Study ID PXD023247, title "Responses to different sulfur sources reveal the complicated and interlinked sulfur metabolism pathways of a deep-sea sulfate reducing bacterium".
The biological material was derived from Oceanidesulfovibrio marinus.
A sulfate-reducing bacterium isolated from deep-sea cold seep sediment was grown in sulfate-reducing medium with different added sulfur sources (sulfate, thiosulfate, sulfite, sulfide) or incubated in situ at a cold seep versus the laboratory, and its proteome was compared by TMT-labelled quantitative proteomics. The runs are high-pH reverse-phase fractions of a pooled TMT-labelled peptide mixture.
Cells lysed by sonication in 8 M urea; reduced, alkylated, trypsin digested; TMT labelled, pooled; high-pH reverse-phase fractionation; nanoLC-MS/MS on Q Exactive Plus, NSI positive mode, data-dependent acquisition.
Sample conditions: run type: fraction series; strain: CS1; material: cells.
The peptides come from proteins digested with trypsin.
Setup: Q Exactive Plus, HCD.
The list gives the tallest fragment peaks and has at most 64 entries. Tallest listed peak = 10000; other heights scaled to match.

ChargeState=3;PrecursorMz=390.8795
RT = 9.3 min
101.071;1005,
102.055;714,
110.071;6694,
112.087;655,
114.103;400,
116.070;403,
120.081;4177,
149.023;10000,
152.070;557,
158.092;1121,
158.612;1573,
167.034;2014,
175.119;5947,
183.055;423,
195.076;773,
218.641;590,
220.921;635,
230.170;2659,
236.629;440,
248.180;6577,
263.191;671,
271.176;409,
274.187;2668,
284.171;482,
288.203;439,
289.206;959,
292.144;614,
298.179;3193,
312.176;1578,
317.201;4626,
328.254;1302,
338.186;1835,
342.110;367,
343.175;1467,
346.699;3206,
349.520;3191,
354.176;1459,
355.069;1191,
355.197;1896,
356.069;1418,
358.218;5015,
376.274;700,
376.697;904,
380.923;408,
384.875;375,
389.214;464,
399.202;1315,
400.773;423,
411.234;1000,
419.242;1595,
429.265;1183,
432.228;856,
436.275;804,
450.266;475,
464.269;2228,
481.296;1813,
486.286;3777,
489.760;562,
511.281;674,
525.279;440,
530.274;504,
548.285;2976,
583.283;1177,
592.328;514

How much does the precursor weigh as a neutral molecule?
Evaluating 3 × (m/z − 1.00728) gives 1169.617 Da.

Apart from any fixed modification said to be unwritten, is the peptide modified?
Yes; a TMT 6/10/11-plex tag on the N-terminus.

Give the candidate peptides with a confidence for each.
[TMT6plex]-QAGHEMLR
Conf.: near certain

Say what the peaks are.
101.07 (imm. Q), 102.06 (imm. E), 110.07 (imm. H), 112.09 (imm. R-NH3), 158.09 (y1-NH3), 175.12 (y1), 230.17 (tag ion), 271.18 (y2-NH3), 288.20 (y2), 312.18 (b4++), 343.18 (y5++), 376.70 (b5++), 384.88 (precursor-H2O+++), 419.24 (y3), 429.27 (b2), 486.29 (b3), 530.27 (y4-H2O), 548.29 (y4)

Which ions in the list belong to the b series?
b2, b3, b4 and b5.